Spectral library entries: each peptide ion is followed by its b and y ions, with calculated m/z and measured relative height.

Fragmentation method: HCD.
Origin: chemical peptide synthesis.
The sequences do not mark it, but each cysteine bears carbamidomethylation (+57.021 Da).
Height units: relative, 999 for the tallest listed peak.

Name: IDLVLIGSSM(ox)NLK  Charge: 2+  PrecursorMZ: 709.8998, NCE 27
m/z 1305.708 (I=15) = y(12),
m/z 1272.687 (I=9) = b(12),
m/z 1190.681 (I=19) = y(11),
m/z 1159.603 (I=3) = b(11),
m/z 1077.597 (I=104) = y(10),
m/z 978.529 (I=553) = y(9),
m/z 865.445 (I=576) = y(8),
m/z 811.492 (I=6) = b(8),
m/z 752.361 (I=999) = y(7),
m/z 724.460 (I=19) = b(7),
m/z 695.339 (I=174) = y(6),
m/z 667.439 (I=74) = b(6),
m/z 608.307 (I=69) = y(5),
m/z 595.844 (I=12) = y(11)(2+),
m/z 554.355 (I=385) = b(5),
m/z 539.302 (I=8) = y(10)(2+),
m/z 521.275 (I=30) = y(4),
m/z 489.768 (I=17) = y(9)(2+),
m/z 441.271 (I=536) = b(4),
m/z 433.226 (I=10) = y(8)(2+),
m/z 374.240 (I=24) = y(3),
m/z 342.202 (I=515) = b(3),
m/z 260.197 (I=11) = y(2),
m/z 229.118 (I=125) = b(2),
m/z 147.113 (I=27) = y(1)

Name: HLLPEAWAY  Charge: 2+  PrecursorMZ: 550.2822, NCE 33
m/z 918.483 (I=162) = b(8),
m/z 847.446 (I=322) = b(7),
m/z 661.367 (I=999) = b(6),
m/z 590.330 (I=235) = b(5),
m/z 461.287 (I=14) = b(4),
m/z 459.745 (I=17) = b(8)(2+),
m/z 439.198 (I=16) = y(3),
m/z 424.227 (I=36) = b(7)(2+),
m/z 364.234 (I=370) = b(3),
m/z 331.187 (I=24) = b(6)(2+),
m/z 295.668 (I=24) = b(5)(2+),
m/z 253.118 (I=364) = y(2),
m/z 251.150 (I=255) = b(2),
m/z 182.081 (I=717) = y(1)

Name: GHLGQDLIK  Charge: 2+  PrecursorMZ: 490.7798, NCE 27
m/z 834.447 (I=100) = b(8),
m/z 786.472 (I=568) = y(7),
m/z 721.363 (I=152) = b(7),
m/z 673.388 (I=442) = y(6),
m/z 616.366 (I=19) = y(5),
m/z 608.279 (I=110) = b(6),
m/z 493.252 (I=24) = b(5),
m/z 488.308 (I=20) = y(4),
m/z 462.269 (I=162) = y(8)(2+),
m/z 373.281 (I=91) = y(3),
m/z 365.193 (I=23) = b(4),
m/z 361.185 (I=22) = b(7)(2+),
m/z 308.172 (I=384) = b(3),
m/z 304.643 (I=9) = b(6)(2+),
m/z 260.197 (I=83) = y(2),
m/z 195.088 (I=999) = b(2),
m/z 147.113 (I=242) = y(1)

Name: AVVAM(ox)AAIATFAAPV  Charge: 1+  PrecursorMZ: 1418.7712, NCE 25
m/z 1204.639 (I=342) = b(13),
m/z 1133.602 (I=729) = b(12),
m/z 1062.565 (I=254) = b(11),
m/z 915.497 (I=444) = b(10),
m/z 814.449 (I=771) = b(9),
m/z 743.412 (I=999) = b(8),
m/z 630.328 (I=805) = b(7),
m/z 559.291 (I=278) = b(6),
m/z 488.254 (I=88) = b(5),
m/z 215.139 (I=28) = y(2)

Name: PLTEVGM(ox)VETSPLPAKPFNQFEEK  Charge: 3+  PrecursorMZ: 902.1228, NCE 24
m/z 1247.612 (I=901) = y(22)(2+),
m/z 1197.088 (I=301) = y(21)(2+),
m/z 1132.567 (I=429) = y(20)(2+),
m/z 1083.033 (I=999) = y(19)(2+),
m/z 1038.489 (I=492) = y(8),
m/z 981.004 (I=337) = y(17)(2+),
m/z 931.470 (I=562) = y(16)(2+),
m/z 882.466 (I=433) = b(17)(2+),
m/z 866.949 (I=260) = y(15)(2+),
m/z 816.425 (I=338) = y(14)(2+),
m/z 772.909 (I=183) = y(13)(2+),
m/z 744.360 (I=179) = b(7),
m/z 667.841 (I=512) = y(11)(2+),
m/z 597.324 (I=210) = b(6),
m/z 540.303 (I=628) = b(5),
m/z 441.234 (I=626) = b(4),
m/z 312.192 (I=529) = b(3),
m/z 276.155 (I=149) = y(2),
m/z 211.144 (I=989) = b(2),
m/z 147.113 (I=320) = y(1)

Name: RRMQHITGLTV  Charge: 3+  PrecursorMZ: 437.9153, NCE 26
m/z 597.830 (I=469) = b(10)(2+),
m/z 547.306 (I=999) = b(9)(2+),
m/z 490.764 (I=550) = b(8)(2+),
m/z 462.253 (I=58) = b(7)(2+),
m/z 411.729 (I=31) = b(6)(2+),
m/z 355.187 (I=24) = b(5)(2+),
m/z 219.134 (I=250) = y(2),
m/z 118.086 (I=263) = y(1),
m/z 110.071 (I=4) = immonium H

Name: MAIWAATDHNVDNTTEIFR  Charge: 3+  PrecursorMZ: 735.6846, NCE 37
m/z 1561.724 (I=106) = y(13),
m/z 1460.676 (I=105) = y(12),
m/z 1345.650 (I=232) = y(11),
m/z 1208.591 (I=636) = y(10),
m/z 1094.548 (I=438) = y(9),
m/z 995.479 (I=522) = y(8),
m/z 945.442 (I=251) = y(16)(2+),
m/z 880.452 (I=457) = y(7),
m/z 852.403 (I=308) = y(15)(2+),
m/z 816.884 (I=160) = y(14)(2+),
m/z 781.366 (I=97) = y(13)(2+),
m/z 766.409 (I=151) = y(6),
m/z 673.328 (I=208) = y(11)(2+),
m/z 665.362 (I=170) = y(5),
m/z 564.314 (I=92) = y(4),
m/z 435.271 (I=241) = y(3),
m/z 316.169 (I=242) = b(3),
m/z 203.085 (I=999) = b(2),
m/z 175.119 (I=279) = y(1)

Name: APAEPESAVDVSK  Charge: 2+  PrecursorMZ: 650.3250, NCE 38
m/z 1131.553 (I=132) = y(11),
m/z 931.473 (I=558) = y(9),
m/z 834.420 (I=112) = y(8),
m/z 705.378 (I=179) = y(7),
m/z 618.346 (I=85) = y(6),
m/z 547.309 (I=153) = y(5),
m/z 466.240 (I=106) = y(9)(2+),
m/z 448.240 (I=208) = y(4),
m/z 369.177 (I=296) = b(4),
m/z 333.213 (I=109) = y(3),
m/z 240.134 (I=573) = b(3),
m/z 234.145 (I=315) = y(2),
m/z 169.097 (I=999) = b(2),
m/z 147.113 (I=484) = y(1)

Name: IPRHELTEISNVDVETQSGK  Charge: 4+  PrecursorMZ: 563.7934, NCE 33
m/z 1089.605 (I=54) = b(9),
m/z 976.521 (I=230) = b(8),
m/z 863.411 (I=591) = y(8),
m/z 752.891 (I=217) = b(13)(2+),
m/z 748.384 (I=481) = y(7),
m/z 746.431 (I=194) = b(6),
m/z 695.378 (I=141) = b(12)(2+),
m/z 649.315 (I=634) = y(6),
m/z 645.844 (I=455) = b(11)(2+),
m/z 588.822 (I=345) = b(10)(2+),
m/z 545.306 (I=582) = b(9)(2+),
m/z 520.273 (I=502) = y(5),
m/z 488.764 (I=999) = b(8)(2+),
m/z 424.243 (I=54) = b(7)(2+),
m/z 419.225 (I=41) = y(4),
m/z 373.719 (I=37) = b(6)(2+),
m/z 317.177 (I=43) = b(5)(2+),
m/z 291.166 (I=238) = y(3),
m/z 211.144 (I=55) = b(2),
m/z 204.134 (I=169) = y(2),
m/z 147.113 (I=575) = y(1)

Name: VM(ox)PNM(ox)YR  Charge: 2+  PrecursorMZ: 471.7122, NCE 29
m/z 843.349 (I=50) = y(6),
m/z 696.313 (I=999) = y(5),
m/z 599.261 (I=47) = y(4),
m/z 485.218 (I=11) = y(3),
m/z 422.178 (I=65) = y(6)(2+),
m/z 348.660 (I=180) = y(5)(2+),
m/z 338.182 (I=11) = y(2),
m/z 247.111 (I=180) = b(2),
m/z 175.119 (I=69) = y(1)

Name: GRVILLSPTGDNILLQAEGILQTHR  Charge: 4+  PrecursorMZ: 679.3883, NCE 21
m/z 1032.048 (I=58) = y(19)(2+),
m/z 988.532 (I=307) = y(18)(2+),
m/z 940.005 (I=115) = y(17)(2+),
m/z 889.481 (I=176) = y(16)(2+),
m/z 860.971 (I=51) = y(15)(2+),
m/z 824.474 (I=33) = y(7),
m/z 803.457 (I=42) = y(14)(2+),
m/z 746.436 (I=40) = y(13)(2+),
m/z 739.482 (I=507) = b(7),
m/z 725.425 (I=16) = b(14)(2+),
m/z 689.894 (I=203) = y(12)(2+),
m/z 688.367 (I=256) = y(19)(3+),
m/z 668.883 (I=71) = b(13)(2+),
m/z 659.357 (I=999) = y(18)(3+),
m/z 654.368 (I=56) = y(5),
m/z 652.450 (I=240) = b(6),
m/z 633.352 (I=56) = y(11)(2+),
m/z 612.341 (I=31) = b(12)(2+),
m/z 576.810 (I=28) = y(10)(2+),
m/z 541.284 (I=12) = y(4),
m/z 539.366 (I=104) = b(5),
m/z 535.974 (I=9) = y(14)(3+),
m/z 512.780 (I=10) = y(9)(2+),
m/z 469.295 (I=36) = b(9)(2+),
m/z 426.282 (I=14) = b(4),
m/z 418.771 (I=29) = b(8)(2+),
m/z 413.226 (I=8) = y(3),
m/z 370.245 (I=136) = b(7)(2+),
m/z 326.729 (I=52) = b(6)(2+),
m/z 270.187 (I=8) = b(5)(2+),
m/z 175.119 (I=9) = y(1)

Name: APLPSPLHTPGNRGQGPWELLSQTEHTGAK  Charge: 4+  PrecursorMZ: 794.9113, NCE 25
m/z 1184.627 (I=60) = y(11),
m/z 1182.588 (I=92) = y(22)(2+),
m/z 1132.064 (I=211) = y(21)(2+),
m/z 1110.090 (I=149) = b(21)(2+),
m/z 1071.543 (I=247) = y(10),
m/z 1055.027 (I=160) = y(19)(2+),
m/z 1053.548 (I=455) = b(20)(2+),
m/z 1003.516 (I=271) = y(28)(3+),
m/z 998.006 (I=390) = y(18)(2+),
m/z 997.006 (I=477) = b(19)(2+),
m/z 965.821 (I=999) = y(27)(3+),
m/z 958.459 (I=870) = y(9),
m/z 934.475 (I=182) = b(26)(3+),
m/z 933.470 (I=229) = y(26)(3+),
m/z 932.484 (I=144) = b(18)(2+),
m/z 904.460 (I=253) = y(25)(3+),
m/z 888.789 (I=54) = b(25)(3+),
m/z 871.427 (I=208) = y(8),
m/z 834.414 (I=134) = y(23)(3+),
m/z 827.415 (I=75) = y(15)(2+),
m/z 790.918 (I=618) = b(16)(2+),
m/z 788.728 (I=65) = y(22)(3+),
m/z 743.368 (I=432) = y(7),
m/z 702.701 (I=196) = b(20)(3+),
m/z 665.673 (I=260) = y(18)(3+),
m/z 665.006 (I=366) = b(19)(3+),
m/z 642.321 (I=185) = y(6),
m/z 592.817 (I=56) = y(11)(2+),
m/z 536.275 (I=95) = y(10)(2+),
m/z 513.278 (I=143) = y(5),
m/z 479.733 (I=210) = y(9)(2+),
m/z 379.234 (I=56) = b(4),
m/z 376.219 (I=73) = y(4),
m/z 282.181 (I=437) = b(3),
m/z 275.171 (I=131) = y(3),
m/z 169.097 (I=783) = b(2),
m/z 147.113 (I=213) = y(1)

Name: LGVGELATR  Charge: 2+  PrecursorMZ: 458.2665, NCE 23
m/z 802.442 (I=444) = y(8),
m/z 745.420 (I=233) = y(7),
m/z 646.352 (I=999) = y(6),
m/z 589.330 (I=167) = y(5),
m/z 569.329 (I=32) = b(6),
m/z 460.288 (I=272) = y(4),
m/z 456.245 (I=86) = b(5),
m/z 401.725 (I=66) = y(8)(2+),
m/z 373.214 (I=349) = y(7)(2+),
m/z 347.204 (I=157) = y(3),
m/z 327.203 (I=36) = b(4),
m/z 276.167 (I=75) = y(2),
m/z 270.181 (I=187) = b(3),
m/z 175.119 (I=65) = y(1),
m/z 171.113 (I=330) = b(2)

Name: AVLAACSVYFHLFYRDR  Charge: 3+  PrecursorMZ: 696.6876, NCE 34
m/z 959.475 (I=735) = y(15)(2+),
m/z 902.933 (I=999) = y(14)(2+),
m/z 867.414 (I=935) = y(13)(2+),
m/z 831.896 (I=667) = y(12)(2+),
m/z 751.881 (I=296) = y(11)(2+),
m/z 658.830 (I=171) = y(9)(2+),
m/z 577.299 (I=88) = y(8)(2+),
m/z 355.234 (I=77) = b(4),
m/z 290.146 (I=66) = y(2),
m/z 284.197 (I=164) = b(3),
m/z 175.119 (I=668) = y(1),
m/z 171.113 (I=533) = b(2)